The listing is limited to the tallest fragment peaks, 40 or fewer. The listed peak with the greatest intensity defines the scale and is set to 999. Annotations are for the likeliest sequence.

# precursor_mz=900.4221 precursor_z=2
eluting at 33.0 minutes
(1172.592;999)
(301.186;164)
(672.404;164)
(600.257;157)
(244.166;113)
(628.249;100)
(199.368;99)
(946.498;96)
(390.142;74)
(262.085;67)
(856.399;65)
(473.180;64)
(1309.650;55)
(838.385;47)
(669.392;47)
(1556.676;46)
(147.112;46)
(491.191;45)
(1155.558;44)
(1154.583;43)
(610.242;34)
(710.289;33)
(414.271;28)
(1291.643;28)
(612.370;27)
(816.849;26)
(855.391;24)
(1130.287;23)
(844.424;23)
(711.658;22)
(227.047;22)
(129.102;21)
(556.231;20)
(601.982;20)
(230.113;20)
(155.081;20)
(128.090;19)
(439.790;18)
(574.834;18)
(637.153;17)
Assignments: 147.112 [y1 +K]; 244.166 [y2 +P]; 301.186 [y3 +G]; 414.271 [y4 +L]; 612.370 [y6 +PT]; 669.392 [y7 +G]; 946.498 [y9 +YN]; 1172.592 [y11 +PE]; 1309.650 [y12 +H]; 262.085 [b2 +TC[Carbamidomethyl]]; 390.142 [b3 +Q]; 491.191 [b4 +T]; 628.249 [b5 +H]; 1556.676 [b14]; 129.102 [y1-H2O]; 1154.583 [y11-H2O]; 1155.558 [y11-NH3]; 1291.643 [y12-H2O]; 473.180 [b4-H2O]; 610.242 [b5-H2O]; 600.257 [a5]; 155.081 [internal-GP]; 230.113 [internal-QT]
Matches:
1. TC[Carbamidomethyl]QTHPEYNGPTLGPK	very high, 99%
Mods: carbamidomethylation on C2
Chemical formula: C77H118N22O26S
Calculated monoisotopic mass: 1798.8308 Da
Intensity explained: 78%
Cleavages seen: 11 of 15
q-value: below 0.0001
Measured neutral mass: 1798.830 Da

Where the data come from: Species sampled: Schistosoma mansoni. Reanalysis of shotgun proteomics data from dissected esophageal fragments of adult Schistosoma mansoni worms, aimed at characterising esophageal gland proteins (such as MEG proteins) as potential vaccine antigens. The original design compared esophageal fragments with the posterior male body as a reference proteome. enzyme=trypsin. Measurements were performed with Q Exactive HF as the instrument.